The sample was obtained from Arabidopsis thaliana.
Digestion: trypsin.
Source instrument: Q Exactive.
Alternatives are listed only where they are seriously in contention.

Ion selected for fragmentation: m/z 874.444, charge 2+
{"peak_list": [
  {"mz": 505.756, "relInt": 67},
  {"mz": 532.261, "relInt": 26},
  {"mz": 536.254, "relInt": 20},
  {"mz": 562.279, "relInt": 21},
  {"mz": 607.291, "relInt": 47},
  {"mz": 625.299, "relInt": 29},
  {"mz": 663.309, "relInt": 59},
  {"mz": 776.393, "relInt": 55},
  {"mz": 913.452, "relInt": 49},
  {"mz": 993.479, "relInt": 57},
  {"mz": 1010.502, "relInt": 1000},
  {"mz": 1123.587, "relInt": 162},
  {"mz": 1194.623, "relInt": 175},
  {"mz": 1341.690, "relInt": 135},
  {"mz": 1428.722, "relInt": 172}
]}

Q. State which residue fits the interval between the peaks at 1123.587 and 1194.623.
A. They sit 71.036 apart, and that matches alanine (A) (residue mass 71.037).

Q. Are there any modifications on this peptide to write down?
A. No, there is none to report.

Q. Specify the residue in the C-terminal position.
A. The residue is arginine (R).

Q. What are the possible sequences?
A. {"TAFSFALPHIMGWNR": "high"}

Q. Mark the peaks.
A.
- y(4), 532.261
- y(5), 663.309
- y(6), 776.393
- y(7), 913.452
- y(8), 1010.502
- y(8)^2, 505.756
- y(9), 1123.587
- y(10), 1194.623
- y(11), 1341.690
- y(12), 1428.722
- b(6), 625.299
- y(8)-17, 993.479
- b(5)-18, 536.254
- b(6)-18, 607.291

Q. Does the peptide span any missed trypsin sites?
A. Count: 0.

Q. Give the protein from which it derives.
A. Single-stranded DNA-binding protein WHY2, mitochondrial (WHY2, Q8VYF7), residues 194 to 208; number of other genes with the same peptide: 3.